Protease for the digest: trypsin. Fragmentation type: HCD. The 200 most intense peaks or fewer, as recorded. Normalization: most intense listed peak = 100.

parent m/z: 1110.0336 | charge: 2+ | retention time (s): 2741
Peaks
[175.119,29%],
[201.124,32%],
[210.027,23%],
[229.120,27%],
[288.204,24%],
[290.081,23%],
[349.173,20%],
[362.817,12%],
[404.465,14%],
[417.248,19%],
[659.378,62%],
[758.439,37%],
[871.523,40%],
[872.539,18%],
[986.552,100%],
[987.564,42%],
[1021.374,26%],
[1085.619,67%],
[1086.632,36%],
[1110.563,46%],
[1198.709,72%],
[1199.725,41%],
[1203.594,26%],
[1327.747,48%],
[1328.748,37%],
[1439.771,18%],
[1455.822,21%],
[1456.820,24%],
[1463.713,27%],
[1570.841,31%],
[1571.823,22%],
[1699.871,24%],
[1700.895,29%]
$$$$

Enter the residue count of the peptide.
Residue count: 18.

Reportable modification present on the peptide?
Yep: carbamidomethylation on C4.

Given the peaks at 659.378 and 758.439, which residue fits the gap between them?
Spacing 99.061 -> valine (V), residue mass 99.068.

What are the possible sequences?
IDMC[Carbamidomethyl]EDQELVDLVELEIR
Confidence: near certain, 99%

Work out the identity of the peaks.
m/z 175.119: y1+
m/z 288.204: y2+
m/z 417.248: y3+
m/z 659.378: y5+
m/z 758.439: y6+
m/z 871.523: y7+
m/z 986.552: y8+
m/z 1085.619: y9+
m/z 1198.709: y10+
m/z 1327.747: y11+
m/z 1455.822: y12+
m/z 1570.841: y13+
m/z 1699.871: y14+
m/z 229.120: b2+
m/z 1021.374: b8+
m/z 201.124: a2+
m/z 290.081: C[Carbamidomethyl]E internal
m/z 987.564: y8+ M+1
m/z 1328.748: y11+ M+1
m/z 1456.820: y12+ M+1

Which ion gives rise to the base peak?
That peak, m/z 986.552, is y8+: the last 8 residues (DLVELEIR), charge 1+.